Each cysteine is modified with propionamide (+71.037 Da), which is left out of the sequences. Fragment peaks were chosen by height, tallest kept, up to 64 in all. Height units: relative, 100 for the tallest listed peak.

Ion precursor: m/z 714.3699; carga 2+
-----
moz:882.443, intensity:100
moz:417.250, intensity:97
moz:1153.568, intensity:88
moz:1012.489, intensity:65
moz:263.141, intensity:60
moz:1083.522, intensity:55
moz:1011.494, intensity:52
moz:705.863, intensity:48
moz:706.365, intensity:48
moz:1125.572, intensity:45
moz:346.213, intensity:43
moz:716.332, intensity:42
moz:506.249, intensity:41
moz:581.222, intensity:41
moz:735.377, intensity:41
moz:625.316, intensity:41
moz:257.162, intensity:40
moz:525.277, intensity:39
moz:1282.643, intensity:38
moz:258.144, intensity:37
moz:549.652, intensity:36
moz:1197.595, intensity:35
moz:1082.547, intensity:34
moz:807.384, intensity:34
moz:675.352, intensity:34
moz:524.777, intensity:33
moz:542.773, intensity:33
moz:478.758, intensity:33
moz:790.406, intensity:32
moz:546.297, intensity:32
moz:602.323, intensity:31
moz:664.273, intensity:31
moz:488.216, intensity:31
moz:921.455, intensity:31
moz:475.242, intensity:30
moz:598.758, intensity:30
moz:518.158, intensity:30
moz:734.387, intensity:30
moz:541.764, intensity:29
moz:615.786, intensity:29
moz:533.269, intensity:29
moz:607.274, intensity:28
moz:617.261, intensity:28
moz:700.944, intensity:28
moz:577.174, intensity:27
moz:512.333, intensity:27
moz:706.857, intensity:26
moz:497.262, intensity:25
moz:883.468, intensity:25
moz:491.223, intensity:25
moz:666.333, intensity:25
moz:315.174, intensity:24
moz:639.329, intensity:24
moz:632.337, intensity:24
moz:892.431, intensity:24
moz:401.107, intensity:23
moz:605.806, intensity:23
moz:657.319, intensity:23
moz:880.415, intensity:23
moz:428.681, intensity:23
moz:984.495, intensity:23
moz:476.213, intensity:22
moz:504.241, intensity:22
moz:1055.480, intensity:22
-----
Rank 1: SRYTLNFEAAQK (confidence 99%)
Modifications: none; Molecular formula: C63H98N18O20; Calculated monoisotopic mass: 1426.7205 Da; Error: +3.3 ppm; Explained intensity: 41%; Species: Homo sapiens; Measured neutral mass: 1426.725 Da; Order not fixed by the main ion series: S1-L5, Q11-K12
Fragment ions:
-----
moz:882.443, intensity:100, label:b7
moz:417.250, intensity:97, label:y4
moz:1153.568, intensity:88, label:b10
moz:1012.489, intensity:65, label:b8 M+1
moz:263.141, intensity:60, label:unassigned
moz:1083.522, intensity:55, label:unassigned
moz:1011.494, intensity:52, label:b8
moz:705.863, intensity:48, label:parent-17^2
moz:706.365, intensity:48, label:parent-17^2 M+1
moz:1125.572, intensity:45, label:a10
moz:346.213, intensity:43, label:y3
moz:716.332, intensity:42, label:unassigned
moz:506.249, intensity:41, label:b8^2
moz:581.222, intensity:41, label:unassigned
moz:735.377, intensity:41, label:b6
moz:625.316, intensity:41, label:unassigned
moz:257.162, intensity:40, label:y2-18
moz:525.277, intensity:39, label:unassigned
moz:1282.643, intensity:38, label:unassigned
moz:258.144, intensity:37, label:y2-17
moz:549.652, intensity:36, label:unassigned
moz:1197.595, intensity:35, label:unassigned
moz:1082.547, intensity:34, label:b9
moz:807.384, intensity:34, label:y7
moz:675.352, intensity:34, label:y6-18
moz:524.777, intensity:33, label:unassigned
moz:542.773, intensity:33, label:unassigned
moz:478.758, intensity:33, label:unassigned
moz:790.406, intensity:32, label:unassigned
moz:546.297, intensity:32, label:y5
moz:602.323, intensity:31, label:unassigned
moz:664.273, intensity:31, label:unassigned
moz:488.216, intensity:31, label:unassigned
moz:921.455, intensity:31, label:unassigned
moz:475.242, intensity:30, label:unassigned
moz:598.758, intensity:30, label:unassigned
moz:518.158, intensity:30, label:unassigned
moz:734.387, intensity:30, label:unassigned
moz:541.764, intensity:29, label:b9^2
moz:615.786, intensity:29, label:unassigned
moz:533.269, intensity:29, label:unassigned
moz:607.274, intensity:28, label:unassigned
moz:617.261, intensity:28, label:unassigned
moz:700.944, intensity:28, label:unassigned
moz:577.174, intensity:27, label:unassigned
moz:512.333, intensity:27, label:unassigned
moz:706.857, intensity:26, label:unassigned
moz:497.262, intensity:25, label:unassigned
moz:883.468, intensity:25, label:unassigned
moz:491.223, intensity:25, label:b4-17
moz:666.333, intensity:25, label:unassigned
moz:315.174, intensity:24, label:unassigned
moz:639.329, intensity:24, label:unassigned
moz:632.337, intensity:24, label:unassigned
moz:892.431, intensity:24, label:unassigned
moz:401.107, intensity:23, label:unassigned
moz:605.806, intensity:23, label:unassigned
moz:657.319, intensity:23, label:unassigned
moz:880.415, intensity:23, label:unassigned
moz:428.681, intensity:23, label:unassigned
moz:984.495, intensity:23, label:unassigned
moz:476.213, intensity:22, label:unassigned
moz:504.241, intensity:22, label:unassigned
moz:1055.480, intensity:22, label:unassigned
-----

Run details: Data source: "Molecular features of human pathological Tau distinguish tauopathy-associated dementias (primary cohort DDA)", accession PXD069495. Material from Homo sapiens was analysed. Sample details: material: cerebral cortex; clinical group: Alzheimer disease; extract: sarkosyl-insoluble fraction. Protease: trypsin. Spectra were acquired on timsTOF Pro.